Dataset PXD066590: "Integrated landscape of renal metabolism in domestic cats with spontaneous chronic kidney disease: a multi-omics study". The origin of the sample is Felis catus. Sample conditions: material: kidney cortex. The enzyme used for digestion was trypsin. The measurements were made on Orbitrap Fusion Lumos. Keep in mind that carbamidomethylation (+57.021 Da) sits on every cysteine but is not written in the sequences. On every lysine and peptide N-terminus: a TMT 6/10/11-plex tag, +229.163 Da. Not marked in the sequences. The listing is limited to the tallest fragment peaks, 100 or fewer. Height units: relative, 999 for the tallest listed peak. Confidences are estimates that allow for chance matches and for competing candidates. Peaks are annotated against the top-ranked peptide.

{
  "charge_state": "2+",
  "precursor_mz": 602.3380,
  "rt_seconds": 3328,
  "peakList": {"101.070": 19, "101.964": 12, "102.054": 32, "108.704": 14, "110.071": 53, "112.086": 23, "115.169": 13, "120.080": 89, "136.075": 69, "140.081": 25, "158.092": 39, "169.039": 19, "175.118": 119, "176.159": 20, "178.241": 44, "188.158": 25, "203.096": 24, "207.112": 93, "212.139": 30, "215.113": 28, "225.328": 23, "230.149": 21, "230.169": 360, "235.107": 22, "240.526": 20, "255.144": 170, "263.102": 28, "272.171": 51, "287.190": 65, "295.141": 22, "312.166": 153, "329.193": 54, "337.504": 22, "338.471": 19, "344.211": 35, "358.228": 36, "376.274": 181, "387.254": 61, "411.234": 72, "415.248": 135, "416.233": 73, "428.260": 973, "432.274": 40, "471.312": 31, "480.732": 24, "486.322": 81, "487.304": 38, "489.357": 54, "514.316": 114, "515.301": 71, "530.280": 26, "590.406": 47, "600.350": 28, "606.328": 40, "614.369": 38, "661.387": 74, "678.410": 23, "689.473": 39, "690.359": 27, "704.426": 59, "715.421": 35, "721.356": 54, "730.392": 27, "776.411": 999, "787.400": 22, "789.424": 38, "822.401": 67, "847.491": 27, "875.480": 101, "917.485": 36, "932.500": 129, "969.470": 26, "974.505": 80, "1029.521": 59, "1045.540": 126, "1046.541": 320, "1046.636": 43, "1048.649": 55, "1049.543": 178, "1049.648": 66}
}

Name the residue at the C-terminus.
R, arginine.

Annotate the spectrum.
112.086: imm R-NH3, 120.080: imm F, 158.092: y1-NH3, 175.118: y1, 207.112: int(SF-CO), 230.169: intact tag, 235.107: int(SF), 255.144: y2-NH3, 272.171: y2, 287.190: b1, 312.166: y3-NH3, 329.193: y3, 411.234: y4-NH3, 428.260: y4, 776.411: b6, 875.480: b7, 917.485: y9, 932.500: b8

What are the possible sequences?
GPSFASVGPR
ID confidence: 0.99
Also possible: none in contention